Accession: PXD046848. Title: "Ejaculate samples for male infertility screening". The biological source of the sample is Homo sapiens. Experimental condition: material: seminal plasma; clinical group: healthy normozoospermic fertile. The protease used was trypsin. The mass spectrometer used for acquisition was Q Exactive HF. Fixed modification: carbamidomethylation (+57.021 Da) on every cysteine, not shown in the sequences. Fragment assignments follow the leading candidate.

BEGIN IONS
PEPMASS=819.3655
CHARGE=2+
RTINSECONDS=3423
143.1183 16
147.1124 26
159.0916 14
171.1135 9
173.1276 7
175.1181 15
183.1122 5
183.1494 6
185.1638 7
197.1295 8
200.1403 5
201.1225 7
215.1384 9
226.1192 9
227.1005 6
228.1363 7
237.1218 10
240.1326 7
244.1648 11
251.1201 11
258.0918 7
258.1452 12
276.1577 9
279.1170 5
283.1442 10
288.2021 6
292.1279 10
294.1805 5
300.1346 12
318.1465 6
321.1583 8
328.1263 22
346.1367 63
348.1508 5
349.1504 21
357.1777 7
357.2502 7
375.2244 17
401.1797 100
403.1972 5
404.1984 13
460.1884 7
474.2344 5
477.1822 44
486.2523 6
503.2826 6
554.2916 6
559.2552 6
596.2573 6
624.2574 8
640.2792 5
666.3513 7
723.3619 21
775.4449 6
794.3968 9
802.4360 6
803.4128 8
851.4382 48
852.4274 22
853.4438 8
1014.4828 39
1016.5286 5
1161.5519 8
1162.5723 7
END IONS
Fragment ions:
m/z 346.1367: b3
m/z 851.4382: y8
m/z 477.1822: b4
m/z 1014.4828: y9
m/z 147.1124: y1
m/z 328.1263: b3-H2O
m/z 349.1504: internal-GYQ
m/z 723.3619: y6
m/z 375.2244: y3
m/z 258.1452: y2-H2O
m/z 251.1201: internal-FM-CO
m/z 292.1279: internal-YQ
m/z 276.1577: y2
m/z 794.3968: y7
m/z 624.2574: b5
m/z 1161.5519: y10
m/z 228.1363: internal-QV
m/z 666.3513: y5
m/z 357.1777: internal-QVE
m/z 503.2826: y4
m/z 486.2523: y4-NH3
m/z 596.2573: a5
m/z 318.1465: a3
m/z 200.1403: internal-QV-CO
m/z 279.1170: internal-FM
Assignment: [Gln->pyro-Glu]-QSFMFYGAGYQVEK - 99%
Modifications: cyclisation to pyroglutamate on the N-terminus
Matched intensity: 50%
Bond coverage: 11 of 13
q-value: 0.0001
Protein match: Transmembrane protease serine 2 (TMPRSS2, O15393)
Observed mass: 1636.716 Da
Order taken from the database: Q1-F3